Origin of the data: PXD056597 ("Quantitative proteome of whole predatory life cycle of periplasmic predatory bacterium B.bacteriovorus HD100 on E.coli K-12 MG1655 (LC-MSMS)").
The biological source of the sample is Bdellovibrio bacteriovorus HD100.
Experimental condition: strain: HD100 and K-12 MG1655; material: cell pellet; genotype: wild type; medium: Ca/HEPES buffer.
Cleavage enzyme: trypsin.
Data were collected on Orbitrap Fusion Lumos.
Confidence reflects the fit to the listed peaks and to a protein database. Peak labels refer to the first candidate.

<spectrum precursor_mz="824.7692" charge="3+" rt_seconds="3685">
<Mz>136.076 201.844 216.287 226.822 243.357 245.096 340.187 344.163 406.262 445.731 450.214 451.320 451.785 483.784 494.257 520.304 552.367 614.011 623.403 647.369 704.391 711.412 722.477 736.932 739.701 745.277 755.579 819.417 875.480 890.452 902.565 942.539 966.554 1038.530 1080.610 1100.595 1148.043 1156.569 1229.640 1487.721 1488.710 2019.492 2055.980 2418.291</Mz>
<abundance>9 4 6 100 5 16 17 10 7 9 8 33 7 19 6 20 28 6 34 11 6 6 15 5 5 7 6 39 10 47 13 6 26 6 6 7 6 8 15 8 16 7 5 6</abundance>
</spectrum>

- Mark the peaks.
  - 451.320: y1+ +K(+304.21)
- 552.367: y2+ +T
- 623.403: y3+ +A
- 722.477: y4+ +V
- 966.554: y6+ +PM(+15.99)
- 483.784: y6++
- 1080.610: y7+ +N
- 406.262: b1+ +(+304.21)-T
- 520.304: b2+ +N
- 704.391: b4+ +PS
- 819.417: b5+ +D
- 890.452: b6+ +A
- 1100.595: b8+ +PL
- 1229.640: b9+ +E
- 902.565: y6-CH4SO+
- 451.785: y6-CH4SO++
- 245.096: int(PM(+15.99))
- 340.187: int(PLE)
- 344.163: int(PM(+15.99)V)
- 136.076: immonium Y

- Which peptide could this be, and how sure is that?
  (+304.21)-TNPSDAPLEYNPM(+15.99)VATK(+304.21) [0.99]